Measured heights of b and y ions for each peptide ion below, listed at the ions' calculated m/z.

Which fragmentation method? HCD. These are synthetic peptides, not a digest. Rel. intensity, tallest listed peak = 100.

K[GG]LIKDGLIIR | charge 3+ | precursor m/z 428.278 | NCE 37
- 175.119 [55] <y1>
- 201.147 [3] <y3^2+>
- 288.203 [64] <y2>
- 299.208 [9] <b4^2+>
- 401.287 [86] <y3>
- 407.761 [22] <y7^2+>
- 464.303 [9] <y8^2+>
- 469.313 [6] <b3>
- 514.371 [15] <y4>
- 520.845 [7] <y9^2+>
- 571.393 [80] <y5>
- 686.420 [100] <y6>
- 712.435 [12] <b5>
- 814.515 [55] <y7>
- 927.599 [29] <y8>
- 1040.683 [8] <y9>

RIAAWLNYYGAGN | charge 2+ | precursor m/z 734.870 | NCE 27
- 133.061 [100] <y1>
- 190.082 [70] <y2>
- 261.119 [22] <y3>
- 318.141 [55] <y4>
- 412.267 [38] <b4>
- 481.204 [49] <y5>
- 494.772 [25] <b8^2+>
- 598.346 [44] <b5>
- 604.814 [35] <b10^2+>
- 711.430 [46] <b6>
- 825.473 [85] <b7>
- 988.536 [76] <b8>
- 1151.600 [92] <b9>
- 1208.621 [42] <b10>
- 1279.658 [58] <b11>
- 1336.680 [29] <b12>

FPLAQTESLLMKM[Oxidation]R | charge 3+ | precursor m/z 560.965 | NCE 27
- 245.128 [14] <b2>
- 347.691 [4] <y5^2+>
- 358.213 [4] <b3>
- 447.749 [4] <y7^2+>
- 450.249 [7] <y3>
- 512.270 [100] <y8^2+>
- 562.794 [11] <y9^2+>
- 581.290 [14] <y4>
- 626.823 [18] <y10^2+>
- 662.342 [50] <y11^2+>
- 694.374 [11] <y5>
- 718.884 [61] <y12^2+>
- 767.410 [25] <y13^2+>
- 874.430 [4] <b8>
- 894.490 [4] <y7>

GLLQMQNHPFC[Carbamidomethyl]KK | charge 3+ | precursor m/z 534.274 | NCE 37
- 147.113 [53] <y1>
- 171.113 [58] <b2>
- 275.208 [18] <y2>
- 284.197 [5] <b3>
- 408.713 [6] <y6^2+>
- 435.238 [31] <y3>
- 529.764 [7] <y8^2+>
- 582.307 [12] <y4>
- 595.284 [37] <y9^2+>
- 659.313 [14] <y10^2+>
- 679.360 [100] <y5>
- 715.855 [11] <y11^2+>
- 816.419 [10] <y6>
- 930.461 [20] <y7>
- 1058.520 [7] <y8>
- 1189.561 [17] <y9>

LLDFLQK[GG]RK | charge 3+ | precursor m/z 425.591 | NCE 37
- 147.113 [10] <y1>
- 227.175 [10] <b2>
- 303.214 [11] <y2>
- 337.209 [11] <y4^2+>
- 393.751 [39] <y5^2+>
- 467.285 [47] <y6^2+>
- 524.799 [44] <y7^2+>
- 545.352 [38] <y3>
- 581.341 [13] <y8^2+>
- 673.410 [100] <y4>
- 786.494 [69] <y5>
- 933.563 [20] <y6>
- 1048.590 [18] <y7>

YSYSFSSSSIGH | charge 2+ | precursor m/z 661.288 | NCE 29
- 156.077 [35] <y1>
- 213.098 [44] <y2>
- 251.103 [74] <b2>
- 326.182 [12] <y3>
- 411.193 [4] <y8^2+>
- 413.214 [14] <y4>
- 414.166 [6] <b3>
- 500.246 [19] <y5>
- 501.198 [12] <b4>
- 536.241 [6] <y10^2+>
- 587.278 [39] <y6>
- 648.266 [3] <b5>
- 674.310 [100] <y7>
- 821.379 [86] <y8>
- 908.411 [97] <y9>
- 1071.474 [49] <y10>
- 1158.506 [28] <y11>

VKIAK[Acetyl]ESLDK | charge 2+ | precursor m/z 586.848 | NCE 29
- 147.113 [54] <y1>
- 228.171 [15] <b2>
- 262.140 [47] <y2>
- 375.224 [10] <y3>
- 462.256 [35] <y4>
- 473.266 [11] <y8^2+>
- 582.397 [10] <b5>
- 591.298 [14] <y5>
- 711.440 [19] <b6>
- 798.472 [20] <b7>
- 832.441 [3] <y7>
- 911.556 [15] <b8>
- 945.525 [100] <y8>
- 1026.583 [42] <b9>

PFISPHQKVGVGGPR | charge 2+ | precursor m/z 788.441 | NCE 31
- 175.119 [4] <y1>
- 245.128 [80] <b2>
- 272.172 [2] <y2>
- 329.193 [3] <y3>
- 358.213 [25] <b3>
- 386.215 [16] <y4>
- 445.245 [27] <b4>
- 485.283 [4] <y5>
- 517.793 [46] <b9^2+>
- 542.305 [29] <y6>
- 566.323 [83] <y11^2+>
- 609.839 [51] <y12^2+>
- 641.373 [26] <y7>
- 666.381 [46] <y13^2+>
- 679.356 [8] <b6>
- 739.915 [29] <y14^2+>
- 769.468 [32] <y8>
- 807.415 [7] <b7>
- 897.526 [33] <y9>
- 935.510 [7] <b8>
- 1034.585 [22] <y10>
- 1091.600 [2] <b10>
- 1131.638 [100] <y11>
- 1190.668 [5] <b11>
- 1218.670 [47] <y12>
- 1247.690 [2] <b12>
- 1304.711 [1] <b13>
- 1331.754 [14] <y13>
- 1478.823 [2] <y14>

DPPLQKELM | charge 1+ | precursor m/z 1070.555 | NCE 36
- 150.058 [2] <y1>
- 213.087 [15] <b2>
- 263.142 [1] <y2>
- 310.140 [29] <b3>
- 423.224 [16] <b4>
- 520.280 [21] <y4>
- 551.282 [18] <b5>
- 648.339 [7] <y5>
- 679.377 [3] <b6>
- 761.423 [2] <y6>
- 808.420 [9] <b7>
- 858.475 [10] <y7>
- 921.504 [7] <b8>
- 955.528 [100] <y8>

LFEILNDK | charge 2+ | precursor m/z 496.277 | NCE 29
- 147.113 [7] <y1>
- 261.160 [31] <b2>
- 262.140 [7] <y2>
- 376.183 [18] <y3>
- 390.202 [11] <b3>
- 439.735 [9] <y7^2+>
- 489.267 [31] <y4>
- 602.351 [36] <y5>
- 731.393 [100] <y6>
- 878.462 [43] <y7>

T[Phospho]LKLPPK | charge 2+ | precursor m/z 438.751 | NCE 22
- 147.113 [78] <y1>
- 244.166 [31] <y2>
- 291.702 [29] <y5^2+>
- 295.105 [7] <b2>
- 341.218 [97] <y3>
- 348.244 [60] <y6^2+>
- 454.302 [100] <y4>
- 536.284 [29] <b4>
- 582.397 [77] <y5>
- 633.337 [15] <b5>
- 695.481 [47] <y6>

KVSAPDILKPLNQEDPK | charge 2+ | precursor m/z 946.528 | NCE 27
- 244.166 [75] <y2>
- 386.240 [12] <b4>
- 598.320 [12] <b6>
- 711.404 [6] <b7>
- 753.912 [6] <y13^2+>
- 824.488 [12] <b8>
- 824.949 [100] <b15^2+>
- 832.946 [19] <y15^2+>
- 882.481 [12] <y16^2+>
- 940.473 [31] <y8>
- 952.583 [19] <b9>
- 1068.568 [12] <y9>
- 1181.652 [6] <y10>
- 1506.816 [25] <y13>
- 1648.891 [44] <b15>